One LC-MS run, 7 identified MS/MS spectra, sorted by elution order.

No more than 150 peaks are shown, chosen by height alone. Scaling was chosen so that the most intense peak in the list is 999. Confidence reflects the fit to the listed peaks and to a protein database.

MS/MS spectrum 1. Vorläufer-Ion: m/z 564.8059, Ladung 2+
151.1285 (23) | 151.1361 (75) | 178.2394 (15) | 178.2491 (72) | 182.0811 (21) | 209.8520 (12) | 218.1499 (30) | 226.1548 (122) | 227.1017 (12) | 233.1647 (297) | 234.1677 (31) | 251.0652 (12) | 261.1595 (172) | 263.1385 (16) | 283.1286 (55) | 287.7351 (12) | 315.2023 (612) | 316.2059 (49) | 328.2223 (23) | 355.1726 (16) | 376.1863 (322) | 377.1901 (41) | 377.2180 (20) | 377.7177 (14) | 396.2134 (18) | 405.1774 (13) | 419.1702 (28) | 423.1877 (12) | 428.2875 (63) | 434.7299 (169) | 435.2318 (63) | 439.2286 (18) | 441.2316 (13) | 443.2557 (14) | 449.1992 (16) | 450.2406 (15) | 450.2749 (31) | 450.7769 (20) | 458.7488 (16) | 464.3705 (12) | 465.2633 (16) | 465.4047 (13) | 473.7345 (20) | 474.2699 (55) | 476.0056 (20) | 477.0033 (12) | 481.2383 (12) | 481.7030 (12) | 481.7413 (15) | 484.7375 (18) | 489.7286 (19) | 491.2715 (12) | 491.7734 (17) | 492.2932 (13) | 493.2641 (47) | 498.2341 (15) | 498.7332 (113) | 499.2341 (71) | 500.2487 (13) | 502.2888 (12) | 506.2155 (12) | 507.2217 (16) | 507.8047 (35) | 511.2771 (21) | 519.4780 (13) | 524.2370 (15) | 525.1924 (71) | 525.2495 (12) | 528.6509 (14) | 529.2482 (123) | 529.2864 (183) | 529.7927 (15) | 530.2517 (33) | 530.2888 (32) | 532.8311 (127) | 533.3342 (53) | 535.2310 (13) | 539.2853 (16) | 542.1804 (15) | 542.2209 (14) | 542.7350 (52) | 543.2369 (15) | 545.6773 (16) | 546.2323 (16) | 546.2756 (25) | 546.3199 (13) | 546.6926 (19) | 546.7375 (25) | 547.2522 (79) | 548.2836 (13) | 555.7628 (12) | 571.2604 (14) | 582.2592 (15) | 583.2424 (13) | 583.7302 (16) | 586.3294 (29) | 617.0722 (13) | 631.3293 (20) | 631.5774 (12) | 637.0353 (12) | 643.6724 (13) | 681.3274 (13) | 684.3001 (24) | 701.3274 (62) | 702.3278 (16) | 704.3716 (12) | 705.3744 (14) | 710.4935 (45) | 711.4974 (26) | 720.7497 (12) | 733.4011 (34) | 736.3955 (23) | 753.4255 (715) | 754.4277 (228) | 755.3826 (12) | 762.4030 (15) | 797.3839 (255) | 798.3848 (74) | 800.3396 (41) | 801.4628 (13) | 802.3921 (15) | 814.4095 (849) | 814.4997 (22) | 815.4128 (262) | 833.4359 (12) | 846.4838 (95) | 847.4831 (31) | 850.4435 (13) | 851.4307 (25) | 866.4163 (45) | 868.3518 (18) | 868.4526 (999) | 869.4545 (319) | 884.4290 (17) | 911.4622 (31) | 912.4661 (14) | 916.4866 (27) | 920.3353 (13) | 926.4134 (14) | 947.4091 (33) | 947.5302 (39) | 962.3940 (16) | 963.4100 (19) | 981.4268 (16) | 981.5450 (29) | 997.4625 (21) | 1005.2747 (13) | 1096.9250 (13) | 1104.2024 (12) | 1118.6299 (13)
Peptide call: FLDPNNIPKA - confident, 99%
Modified residues: none; Error: -0.2 ppm; Protein: Dolichyl pyrophosphate Glc1Man9GlcNAc2 alpha-1,3-glucosyltransferase (ALG8, Q9BVK2); Neutral mass: 1127.597 Da; Order taken from the database: P4-N6, K9-A10
Marked peaks:
  218.1499 y2
  315.2023 y3
  428.2875 y4
  753.4255 y7
  377.2180 y7++
  868.4526 y8
  434.7299 y8++
  981.5450 y9
  491.2715 y9++
  261.1595 b2
  376.1863 b3
  701.3274 b6
  814.4095 b7
  911.4622 b8
  736.3955 y7-NH3
  850.4435 y8-H2O
  851.4307 y8-NH3
  684.3001 b6-NH3
  797.3839 b7-NH3
  511.2771 b9-H2O++
  233.1647 a2
  226.1548 int(PK)
  439.2286 int(PNNI)
  234.1677 a2 M+1
  316.2059 y3 M+1
  377.1901 b3 M+1
  377.7177 y7++ M+1
  435.2318 y8++ M+1
  702.3278 b6 M+1
  754.4277 y7 M+1
  798.3848 b7-NH3 M+1
  815.4128 b7 M+1
  869.4545 y8 M+1
  912.4661 b8 M+1

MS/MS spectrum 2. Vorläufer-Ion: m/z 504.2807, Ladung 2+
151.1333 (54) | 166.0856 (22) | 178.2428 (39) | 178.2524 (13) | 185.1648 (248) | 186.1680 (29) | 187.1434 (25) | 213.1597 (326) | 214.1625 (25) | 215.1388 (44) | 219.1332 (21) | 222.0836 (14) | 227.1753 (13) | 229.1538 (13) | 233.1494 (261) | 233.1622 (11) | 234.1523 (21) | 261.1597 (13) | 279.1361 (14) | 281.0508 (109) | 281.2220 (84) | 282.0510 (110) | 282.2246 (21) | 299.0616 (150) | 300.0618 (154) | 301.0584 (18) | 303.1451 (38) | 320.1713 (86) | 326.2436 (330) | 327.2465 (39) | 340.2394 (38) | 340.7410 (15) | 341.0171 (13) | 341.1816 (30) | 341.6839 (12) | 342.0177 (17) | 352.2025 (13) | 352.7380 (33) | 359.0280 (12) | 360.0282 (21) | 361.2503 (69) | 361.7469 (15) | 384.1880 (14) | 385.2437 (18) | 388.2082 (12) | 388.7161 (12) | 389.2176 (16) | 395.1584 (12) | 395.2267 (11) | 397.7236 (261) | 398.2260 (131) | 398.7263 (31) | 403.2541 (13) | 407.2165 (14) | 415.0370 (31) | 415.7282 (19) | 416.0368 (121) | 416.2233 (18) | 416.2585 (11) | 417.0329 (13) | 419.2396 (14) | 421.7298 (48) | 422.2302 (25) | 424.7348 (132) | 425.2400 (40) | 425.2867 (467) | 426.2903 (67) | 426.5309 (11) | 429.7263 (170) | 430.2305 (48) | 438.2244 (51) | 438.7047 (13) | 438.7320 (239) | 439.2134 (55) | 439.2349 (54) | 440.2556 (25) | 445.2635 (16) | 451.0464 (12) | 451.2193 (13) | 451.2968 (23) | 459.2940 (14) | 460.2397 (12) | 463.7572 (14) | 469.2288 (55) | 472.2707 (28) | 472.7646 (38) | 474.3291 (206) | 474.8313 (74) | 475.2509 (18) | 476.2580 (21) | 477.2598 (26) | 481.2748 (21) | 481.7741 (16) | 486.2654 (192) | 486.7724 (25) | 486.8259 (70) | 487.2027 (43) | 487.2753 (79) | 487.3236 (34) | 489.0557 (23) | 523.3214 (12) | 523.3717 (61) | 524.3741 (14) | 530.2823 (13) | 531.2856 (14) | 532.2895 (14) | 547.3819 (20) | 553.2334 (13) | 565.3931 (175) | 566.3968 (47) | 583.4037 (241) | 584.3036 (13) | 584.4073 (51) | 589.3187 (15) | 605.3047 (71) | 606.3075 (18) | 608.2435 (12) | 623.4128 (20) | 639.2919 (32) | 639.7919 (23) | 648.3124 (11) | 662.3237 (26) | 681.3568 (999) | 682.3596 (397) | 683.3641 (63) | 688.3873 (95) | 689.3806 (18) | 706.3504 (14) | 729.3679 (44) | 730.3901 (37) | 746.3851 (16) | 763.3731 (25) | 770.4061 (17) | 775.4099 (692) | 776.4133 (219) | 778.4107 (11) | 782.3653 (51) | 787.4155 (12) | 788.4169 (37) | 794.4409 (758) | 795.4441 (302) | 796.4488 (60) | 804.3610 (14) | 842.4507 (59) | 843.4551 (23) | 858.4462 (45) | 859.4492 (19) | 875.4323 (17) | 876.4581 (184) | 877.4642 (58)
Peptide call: YRVGEGITL - confident, 99%
Modified residues: none; Error: +2.1 ppm; Protein: Histone-lysine N-methyltransferase SUV39H1 (SUV39H1, O43463); Neutral mass: 1006.547 Da; Order taken from the database: Y1-R2
Marked peaks:
  233.1494 y2
  403.2541 y4
  589.3187 y6
  688.3873 y7
  320.1713 b2
  419.2396 b3
  476.2580 b4
  605.3047 b5
  662.3237 b6
  775.4099 b7
  388.2082 b7++
  876.4581 b8
  438.7320 b8++
  215.1388 y2-H2O
  385.2437 y4-H2O
  303.1451 b2-NH3
  858.4462 b8-H2O
  429.7263 b8-H2O++
  234.1523 y2 M+1
  430.2305 b8-H2O++ M+1
  439.2349 b8++ M+1
  606.3075 b5 M+1
  776.4133 b7 M+1
  859.4492 b8-H2O M+1
  877.4642 b8 M+1

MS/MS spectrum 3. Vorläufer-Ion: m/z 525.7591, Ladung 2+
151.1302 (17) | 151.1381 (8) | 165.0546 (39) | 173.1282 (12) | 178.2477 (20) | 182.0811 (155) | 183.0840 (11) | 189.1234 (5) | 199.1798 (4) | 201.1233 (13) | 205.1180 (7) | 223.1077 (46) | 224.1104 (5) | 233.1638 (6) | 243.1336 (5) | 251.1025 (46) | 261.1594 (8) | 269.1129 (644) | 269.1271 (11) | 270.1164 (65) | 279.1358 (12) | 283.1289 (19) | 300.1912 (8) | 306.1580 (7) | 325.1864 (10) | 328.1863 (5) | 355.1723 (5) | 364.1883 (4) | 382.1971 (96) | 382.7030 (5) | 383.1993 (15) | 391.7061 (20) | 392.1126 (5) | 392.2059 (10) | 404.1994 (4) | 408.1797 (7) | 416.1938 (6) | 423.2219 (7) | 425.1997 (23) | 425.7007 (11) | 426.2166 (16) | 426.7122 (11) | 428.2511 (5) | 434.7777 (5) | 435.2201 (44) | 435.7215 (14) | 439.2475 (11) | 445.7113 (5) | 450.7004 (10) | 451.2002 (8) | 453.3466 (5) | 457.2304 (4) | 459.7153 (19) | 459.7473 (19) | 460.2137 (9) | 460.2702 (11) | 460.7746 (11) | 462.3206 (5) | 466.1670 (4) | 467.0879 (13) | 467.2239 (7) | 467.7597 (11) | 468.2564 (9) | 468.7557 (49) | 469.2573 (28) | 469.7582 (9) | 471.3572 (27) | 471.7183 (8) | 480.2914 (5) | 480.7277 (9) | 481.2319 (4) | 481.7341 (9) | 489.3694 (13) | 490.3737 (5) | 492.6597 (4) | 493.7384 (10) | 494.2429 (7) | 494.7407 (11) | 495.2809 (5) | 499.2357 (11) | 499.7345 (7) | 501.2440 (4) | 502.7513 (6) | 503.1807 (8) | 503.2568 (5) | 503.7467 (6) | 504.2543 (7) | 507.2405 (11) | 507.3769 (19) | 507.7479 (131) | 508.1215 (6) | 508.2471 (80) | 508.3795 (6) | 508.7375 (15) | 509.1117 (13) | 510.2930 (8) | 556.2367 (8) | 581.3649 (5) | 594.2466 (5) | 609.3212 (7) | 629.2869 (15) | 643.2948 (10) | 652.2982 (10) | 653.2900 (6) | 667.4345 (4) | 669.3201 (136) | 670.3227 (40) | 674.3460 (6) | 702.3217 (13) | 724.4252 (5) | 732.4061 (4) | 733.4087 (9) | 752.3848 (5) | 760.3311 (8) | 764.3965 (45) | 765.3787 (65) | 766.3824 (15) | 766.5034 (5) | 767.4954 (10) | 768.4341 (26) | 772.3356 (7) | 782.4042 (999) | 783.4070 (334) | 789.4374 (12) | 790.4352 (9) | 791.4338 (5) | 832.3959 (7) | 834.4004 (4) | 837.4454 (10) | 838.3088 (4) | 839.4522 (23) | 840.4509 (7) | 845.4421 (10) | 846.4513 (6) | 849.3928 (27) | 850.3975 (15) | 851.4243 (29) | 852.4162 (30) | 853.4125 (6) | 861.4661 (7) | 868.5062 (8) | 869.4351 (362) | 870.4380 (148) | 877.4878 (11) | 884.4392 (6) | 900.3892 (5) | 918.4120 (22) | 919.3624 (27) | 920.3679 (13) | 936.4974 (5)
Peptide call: QPSENLISY - probable, 90%
Modified residues: none; Error: +0.7 ppm; Protein: Retinoblastoma-associated protein (RB1, P06400); Neutral mass: 1049.504 Da; Order taken from the database: Q1-E4
Marked peaks:
  182.0811 y1
  269.1129 y2
  382.1971 y3
  495.2809 y4
  609.3212 y5
  556.2367 b5
  669.3201 b6
  782.4042 b7
  869.4351 b8
  251.1025 y2-H2O
  364.1883 y3-H2O
  652.2982 b6-NH3
  764.3965 b7-H2O
  765.3787 b7-NH3
  851.4243 b8-H2O
  852.4162 b8-NH3
  173.1282 int(IS-CO)
  201.1233 int(IS)
  428.2511 int(NLIS)
  183.0840 y1 M+1
  270.1164 y2 M+1
  383.1993 y3 M+1
  670.3227 b6 M+1
  766.3824 b7-NH3 M+1
  783.4070 b7 M+1
  853.4125 b8-NH3 M+1
  870.4380 b8 M+1

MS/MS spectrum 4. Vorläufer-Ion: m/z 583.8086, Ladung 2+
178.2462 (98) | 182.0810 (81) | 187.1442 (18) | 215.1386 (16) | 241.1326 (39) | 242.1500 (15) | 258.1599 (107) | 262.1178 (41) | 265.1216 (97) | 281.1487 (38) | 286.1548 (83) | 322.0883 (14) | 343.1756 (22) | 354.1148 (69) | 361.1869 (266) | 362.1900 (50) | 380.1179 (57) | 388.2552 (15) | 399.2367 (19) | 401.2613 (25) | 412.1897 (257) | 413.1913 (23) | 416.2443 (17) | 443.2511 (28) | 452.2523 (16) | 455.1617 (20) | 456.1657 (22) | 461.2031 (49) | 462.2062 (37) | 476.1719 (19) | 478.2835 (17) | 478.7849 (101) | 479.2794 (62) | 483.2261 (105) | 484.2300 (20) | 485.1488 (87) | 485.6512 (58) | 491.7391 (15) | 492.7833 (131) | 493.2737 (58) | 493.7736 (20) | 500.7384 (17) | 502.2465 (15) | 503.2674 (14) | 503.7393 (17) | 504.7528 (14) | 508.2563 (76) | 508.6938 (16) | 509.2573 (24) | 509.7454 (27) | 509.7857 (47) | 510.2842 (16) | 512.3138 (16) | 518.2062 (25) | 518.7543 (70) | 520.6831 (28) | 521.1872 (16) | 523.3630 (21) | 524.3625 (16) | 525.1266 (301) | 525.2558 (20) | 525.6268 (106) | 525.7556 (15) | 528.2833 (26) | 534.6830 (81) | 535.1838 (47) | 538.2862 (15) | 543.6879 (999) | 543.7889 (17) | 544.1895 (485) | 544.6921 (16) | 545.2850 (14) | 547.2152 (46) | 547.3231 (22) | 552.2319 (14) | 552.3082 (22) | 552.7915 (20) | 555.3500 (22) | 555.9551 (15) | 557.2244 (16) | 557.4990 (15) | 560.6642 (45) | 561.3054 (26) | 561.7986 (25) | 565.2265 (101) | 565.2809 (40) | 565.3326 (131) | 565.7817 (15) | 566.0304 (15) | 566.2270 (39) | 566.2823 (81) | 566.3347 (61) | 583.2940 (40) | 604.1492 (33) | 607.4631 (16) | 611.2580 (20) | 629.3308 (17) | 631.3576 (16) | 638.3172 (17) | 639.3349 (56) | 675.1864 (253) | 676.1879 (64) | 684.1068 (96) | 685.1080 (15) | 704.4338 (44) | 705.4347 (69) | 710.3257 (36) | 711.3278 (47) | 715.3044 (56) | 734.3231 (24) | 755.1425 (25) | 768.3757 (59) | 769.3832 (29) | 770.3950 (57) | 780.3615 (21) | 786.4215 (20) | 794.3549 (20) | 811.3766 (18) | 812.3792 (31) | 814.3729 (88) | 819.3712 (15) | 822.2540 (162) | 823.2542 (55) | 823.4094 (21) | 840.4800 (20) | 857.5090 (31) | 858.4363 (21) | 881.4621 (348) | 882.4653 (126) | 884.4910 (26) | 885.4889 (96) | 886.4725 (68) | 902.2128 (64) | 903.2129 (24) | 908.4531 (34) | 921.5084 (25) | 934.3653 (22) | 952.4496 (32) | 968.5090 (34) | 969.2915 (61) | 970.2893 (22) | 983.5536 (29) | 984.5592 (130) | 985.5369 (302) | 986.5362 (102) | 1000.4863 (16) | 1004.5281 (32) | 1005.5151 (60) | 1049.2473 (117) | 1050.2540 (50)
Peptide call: WVLETKEVY - confident, 99%
Modified residues: none; Error: +0.6 ppm; Protein: WD repeat-containing protein 43 (WDR43, Q15061); Neutral mass: 1165.603 Da; Order taken from the database: W1-V2, K6-E7
Marked peaks:
  182.0810 y1
  281.1487 y2
  538.2862 y4
  639.3349 y5
  768.3757 y6
  881.4621 y7
  286.1548 b2
  399.2367 b3
  528.2833 b4
  629.3308 b5
  886.4725 b7
  985.5369 b8
  493.2737 b8++
  968.5090 b8-NH3
  258.1599 a2
  493.7736 b8++ M+1
  769.3832 y6 M+1
  882.4653 y7 M+1
  986.5362 b8 M+1
Probable co-eluting peptide: FPTDPKVVVY, charge 2, m/z 582.82; its peaks: b4 461.2031, y6 704.4338, b8 884.4910, b9 983.5536

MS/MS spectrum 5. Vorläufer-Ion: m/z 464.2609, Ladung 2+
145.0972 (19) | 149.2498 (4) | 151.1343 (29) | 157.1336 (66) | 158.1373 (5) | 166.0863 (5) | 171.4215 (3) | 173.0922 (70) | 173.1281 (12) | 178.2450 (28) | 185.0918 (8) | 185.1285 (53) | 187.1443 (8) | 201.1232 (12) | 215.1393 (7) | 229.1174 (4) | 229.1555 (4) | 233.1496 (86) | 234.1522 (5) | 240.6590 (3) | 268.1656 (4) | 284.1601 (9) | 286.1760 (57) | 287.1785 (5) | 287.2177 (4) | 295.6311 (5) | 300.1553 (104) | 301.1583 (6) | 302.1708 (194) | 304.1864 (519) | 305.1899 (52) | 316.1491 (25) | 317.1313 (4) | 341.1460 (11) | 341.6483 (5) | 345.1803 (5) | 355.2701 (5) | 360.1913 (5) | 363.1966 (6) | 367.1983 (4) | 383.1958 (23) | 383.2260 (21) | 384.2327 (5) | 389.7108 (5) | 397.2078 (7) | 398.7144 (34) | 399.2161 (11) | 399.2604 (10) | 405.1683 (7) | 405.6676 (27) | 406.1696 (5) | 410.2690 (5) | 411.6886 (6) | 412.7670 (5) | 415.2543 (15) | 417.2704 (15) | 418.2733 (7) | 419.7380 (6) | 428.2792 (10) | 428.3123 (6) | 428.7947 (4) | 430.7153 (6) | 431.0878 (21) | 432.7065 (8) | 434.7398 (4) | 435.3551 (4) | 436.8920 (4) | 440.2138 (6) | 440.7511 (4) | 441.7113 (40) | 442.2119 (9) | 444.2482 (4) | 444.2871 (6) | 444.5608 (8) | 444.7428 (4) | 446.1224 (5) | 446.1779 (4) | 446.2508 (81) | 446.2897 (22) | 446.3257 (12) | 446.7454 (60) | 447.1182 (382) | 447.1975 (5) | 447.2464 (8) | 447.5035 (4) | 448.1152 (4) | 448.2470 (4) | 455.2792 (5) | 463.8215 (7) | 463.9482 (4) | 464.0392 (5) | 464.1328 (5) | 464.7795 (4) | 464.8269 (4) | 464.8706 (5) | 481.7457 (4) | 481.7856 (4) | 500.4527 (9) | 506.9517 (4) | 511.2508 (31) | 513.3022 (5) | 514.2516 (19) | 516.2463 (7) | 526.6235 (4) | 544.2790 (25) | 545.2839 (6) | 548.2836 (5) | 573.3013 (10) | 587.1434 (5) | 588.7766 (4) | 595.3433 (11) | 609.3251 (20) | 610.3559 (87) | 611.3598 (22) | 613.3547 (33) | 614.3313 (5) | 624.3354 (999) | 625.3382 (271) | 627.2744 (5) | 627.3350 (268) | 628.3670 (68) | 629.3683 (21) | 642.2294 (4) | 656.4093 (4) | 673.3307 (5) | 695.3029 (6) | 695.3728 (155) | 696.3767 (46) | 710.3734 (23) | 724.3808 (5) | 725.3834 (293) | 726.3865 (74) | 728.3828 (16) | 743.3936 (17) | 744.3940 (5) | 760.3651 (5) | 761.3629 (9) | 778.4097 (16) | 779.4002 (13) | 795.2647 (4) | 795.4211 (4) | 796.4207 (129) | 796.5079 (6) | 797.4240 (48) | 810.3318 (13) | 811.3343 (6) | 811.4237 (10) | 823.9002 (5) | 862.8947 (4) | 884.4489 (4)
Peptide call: ALDPNIATL - confident, 99%
Modified residues: none; Error: -0.1 ppm; Protein: Splicing regulatory glutamine/lysine-rich protein 1 (SREK1, Q8WXA9); Neutral mass: 926.507 Da; Order taken from the database: A1-L2
Marked peaks:
  233.1496 y2
  304.1864 y3
  417.2704 y4
  628.3670 y6
  743.3936 y7
  185.1285 b2
  300.1553 b3
  397.2078 b4
  511.2508 b5
  624.3354 b6
  695.3728 b7
  796.4207 b8
  215.1393 y2-H2O
  286.1760 y3-H2O
  399.2604 y4-H2O
  513.3022 y5-H2O
  610.3559 y6-H2O
  725.3834 y7-H2O
  778.4097 b8-H2O
  779.4002 b8-NH3
  157.1336 a2
  145.0972 int(AT-CO)
  173.0922 int(AT)
  201.1232 int(LD-CO)
  229.1174 int(LD)
  440.2138 int(LDPN)
  158.1373 a2 M+1
  234.1522 y2 M+1
  287.1785 y3-H2O M+1
  301.1583 b3 M+1
  305.1899 y3 M+1
  418.2733 y4 M+1
  611.3598 y6-H2O M+1
  625.3382 b6 M+1
  629.3683 y6 M+1
  696.3767 b7 M+1
  726.3865 y7-H2O M+1
  744.3940 y7 M+1
  797.4240 b8 M+1

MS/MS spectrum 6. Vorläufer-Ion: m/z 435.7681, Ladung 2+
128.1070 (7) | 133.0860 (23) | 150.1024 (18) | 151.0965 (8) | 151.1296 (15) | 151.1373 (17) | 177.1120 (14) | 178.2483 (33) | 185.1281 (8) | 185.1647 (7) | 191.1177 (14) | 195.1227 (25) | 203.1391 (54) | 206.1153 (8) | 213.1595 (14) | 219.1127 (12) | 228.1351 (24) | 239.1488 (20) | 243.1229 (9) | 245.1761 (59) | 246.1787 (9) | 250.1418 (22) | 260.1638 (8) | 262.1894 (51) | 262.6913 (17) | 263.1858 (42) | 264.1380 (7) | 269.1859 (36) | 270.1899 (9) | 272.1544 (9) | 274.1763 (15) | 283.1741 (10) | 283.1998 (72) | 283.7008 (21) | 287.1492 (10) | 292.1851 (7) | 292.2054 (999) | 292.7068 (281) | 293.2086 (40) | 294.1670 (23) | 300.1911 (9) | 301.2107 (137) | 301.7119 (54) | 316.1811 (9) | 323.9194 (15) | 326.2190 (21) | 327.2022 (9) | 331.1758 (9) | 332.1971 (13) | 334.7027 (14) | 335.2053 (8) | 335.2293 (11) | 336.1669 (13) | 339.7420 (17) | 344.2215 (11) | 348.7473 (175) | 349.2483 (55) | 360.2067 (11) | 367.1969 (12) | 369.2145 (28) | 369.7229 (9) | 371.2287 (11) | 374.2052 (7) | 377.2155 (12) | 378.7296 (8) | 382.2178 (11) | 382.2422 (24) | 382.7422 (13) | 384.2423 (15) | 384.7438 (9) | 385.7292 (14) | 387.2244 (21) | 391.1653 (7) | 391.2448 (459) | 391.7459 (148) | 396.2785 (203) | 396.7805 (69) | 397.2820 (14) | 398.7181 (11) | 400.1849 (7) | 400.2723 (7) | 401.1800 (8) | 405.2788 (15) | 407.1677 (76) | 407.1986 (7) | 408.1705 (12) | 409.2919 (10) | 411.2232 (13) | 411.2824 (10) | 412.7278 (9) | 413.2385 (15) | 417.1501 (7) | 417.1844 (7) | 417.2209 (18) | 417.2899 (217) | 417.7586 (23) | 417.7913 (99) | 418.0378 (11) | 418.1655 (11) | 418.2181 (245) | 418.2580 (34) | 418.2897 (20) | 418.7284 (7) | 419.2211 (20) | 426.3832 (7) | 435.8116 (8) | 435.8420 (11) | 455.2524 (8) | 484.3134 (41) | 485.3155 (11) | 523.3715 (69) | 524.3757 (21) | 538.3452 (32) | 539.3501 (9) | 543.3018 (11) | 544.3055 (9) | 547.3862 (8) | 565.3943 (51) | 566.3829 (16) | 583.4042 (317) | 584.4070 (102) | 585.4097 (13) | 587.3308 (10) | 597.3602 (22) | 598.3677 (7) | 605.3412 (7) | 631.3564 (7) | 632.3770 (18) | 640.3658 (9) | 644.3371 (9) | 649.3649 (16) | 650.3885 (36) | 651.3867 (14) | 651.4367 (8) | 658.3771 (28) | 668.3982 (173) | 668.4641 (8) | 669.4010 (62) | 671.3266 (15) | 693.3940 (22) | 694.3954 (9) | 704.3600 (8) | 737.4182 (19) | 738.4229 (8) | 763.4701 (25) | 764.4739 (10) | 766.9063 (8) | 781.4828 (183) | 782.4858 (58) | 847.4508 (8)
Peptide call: VLSSPLALA - probable, 90%
Modified residues: none; Error: -0.7 ppm; Neutral mass: 869.522 Da; Order taken from the database: V1-L2, P5-L6
Marked peaks:
  203.1391 y2
  274.1763 y3
  484.3134 y5
  658.3771 y7
  213.1595 b2
  300.1911 b3
  387.2244 b4
  597.3602 b6
  668.3982 b7
  781.4828 b8
  185.1281 y2-H2O
  640.3658 y7-H2O
  369.2145 b4-H2O
  650.3885 b7-H2O
  763.4701 b8-H2O
  185.1647 a2
  485.3155 y5 M+1
  598.3677 b6 M+1
  651.3867 b7-H2O M+1
  669.4010 b7 M+1
  764.4739 b8-H2O M+1
  782.4858 b8 M+1

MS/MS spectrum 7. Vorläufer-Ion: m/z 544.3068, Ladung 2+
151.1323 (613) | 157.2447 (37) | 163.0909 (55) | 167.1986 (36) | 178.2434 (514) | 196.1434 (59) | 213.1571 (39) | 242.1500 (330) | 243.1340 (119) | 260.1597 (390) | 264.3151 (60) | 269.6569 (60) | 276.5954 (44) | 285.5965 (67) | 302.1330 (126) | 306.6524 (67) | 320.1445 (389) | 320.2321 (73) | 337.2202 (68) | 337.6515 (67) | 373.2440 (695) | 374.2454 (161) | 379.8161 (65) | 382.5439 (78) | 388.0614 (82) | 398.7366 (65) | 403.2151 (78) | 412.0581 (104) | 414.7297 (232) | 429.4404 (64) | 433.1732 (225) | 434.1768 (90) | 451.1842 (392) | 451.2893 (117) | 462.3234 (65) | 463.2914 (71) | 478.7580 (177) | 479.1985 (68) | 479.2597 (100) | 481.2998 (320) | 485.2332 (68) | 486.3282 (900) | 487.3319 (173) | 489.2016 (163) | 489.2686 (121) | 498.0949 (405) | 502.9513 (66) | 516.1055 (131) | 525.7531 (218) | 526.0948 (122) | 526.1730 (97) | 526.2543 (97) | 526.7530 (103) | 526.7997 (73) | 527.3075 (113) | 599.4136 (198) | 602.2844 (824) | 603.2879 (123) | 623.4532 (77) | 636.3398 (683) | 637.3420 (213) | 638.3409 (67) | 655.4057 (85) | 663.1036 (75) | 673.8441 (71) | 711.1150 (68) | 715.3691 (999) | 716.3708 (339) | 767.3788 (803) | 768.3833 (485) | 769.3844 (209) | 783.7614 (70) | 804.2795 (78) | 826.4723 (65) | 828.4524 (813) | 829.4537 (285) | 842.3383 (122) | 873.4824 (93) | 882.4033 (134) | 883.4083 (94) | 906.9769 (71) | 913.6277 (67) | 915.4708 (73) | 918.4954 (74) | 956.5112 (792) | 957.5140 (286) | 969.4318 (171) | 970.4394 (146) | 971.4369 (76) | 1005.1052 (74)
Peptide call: MLDEILLQL - confident, 99%
Modified residues: none; Error: -0.4 ppm; Protein: DNA polymerase delta subunit 2 (POLD2, P49005); Neutral mass: 1086.599 Da; Order taken from the database: M1-E4
Marked peaks:
  260.1597 y2
  373.2440 y3
  486.3282 y4
  599.4136 y5
  489.2016 b4
  602.2844 b5
  715.3691 b6
  828.4524 b7
  956.5112 b8
  242.1500 y2-H2O
  243.1340 y2-NH3
  487.3319 y4 M+1
  603.2879 b5 M+1
  716.3708 b6 M+1
  829.4537 b7 M+1
  957.5140 b8 M+1
Probable co-eluting peptide: ILFDFMDSV, charge 2, m/z 543.76; its peaks: y3 320.1445, b3 374.2454, y4 451.1842, b4 489.2686, b5 636.3398, b6 767.3788, b7 882.4033, b8 969.4318

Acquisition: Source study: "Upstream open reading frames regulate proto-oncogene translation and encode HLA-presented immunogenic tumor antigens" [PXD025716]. Sample source (organism): Homo sapiens. Recorded for this sample: material: CD34-enriched hematopoietic progenitor cells from mobilized blood; clinical group: benign (no hematological malignancy); extract: HLA class I peptides (W6/32 immunoaffinity); method: nano-LC-MS/MS, Orbitrap Fusion Lumos, CID, positive. Keep in mind that nobody digested this sample with a protease before measuring it. Fragmentation = CID.